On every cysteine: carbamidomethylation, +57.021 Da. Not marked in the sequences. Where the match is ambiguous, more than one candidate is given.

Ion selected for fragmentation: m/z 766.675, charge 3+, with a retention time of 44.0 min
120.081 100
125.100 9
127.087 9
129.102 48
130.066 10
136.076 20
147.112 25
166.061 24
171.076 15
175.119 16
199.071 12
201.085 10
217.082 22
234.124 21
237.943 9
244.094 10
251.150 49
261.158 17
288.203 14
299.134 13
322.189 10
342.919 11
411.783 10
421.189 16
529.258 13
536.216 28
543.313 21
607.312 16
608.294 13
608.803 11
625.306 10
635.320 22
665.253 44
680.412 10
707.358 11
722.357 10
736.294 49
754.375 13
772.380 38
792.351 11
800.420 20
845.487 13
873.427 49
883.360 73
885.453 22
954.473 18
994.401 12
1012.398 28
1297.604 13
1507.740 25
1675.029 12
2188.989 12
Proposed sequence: IHPGYGFLSENAEFAEDCNK
Confidence: 0.99
PTMs: only the fixed ones
Chemical formula: C101H144N26O34S
Calculated mass: 2297.0059 Da
Neutral mass: 2297.003 Da
Cleavage: one end was not made by the enzyme
Fragment ions: immonium F (120.081), y7 (883.360), b2 (251.150), y6 (736.294), y1-H2O (129.102), y5 (665.253), b7 (772.380), y4 (536.216), y8 (1012.398), y1 (147.112), internal PGYGFL (635.320), internal SE (217.082), b8 (885.453), immonium Y (136.076), b9-H2O (954.473), y2 (261.158), y3 (421.189), b11++ (608.294), b7-H2O (754.375), internal SE-H2O (199.071), y8-H2O (994.401), internal EN (244.094), internal AE (201.085), b6 (625.306)

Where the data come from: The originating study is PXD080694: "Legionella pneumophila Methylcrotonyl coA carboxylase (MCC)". The study's record names Legionella pneumophila subsp. pneumophila and Legionella pneumophila subsp. pneumophila str. Philadelphia 1. Recorded for this sample: strain: Philadelphia 1 (ATCC 33152); extract: StrepXT affinity purification, SDS-PAGE gel band. The protease used was trypsin. Acquired on Orbitrap Exploris 240.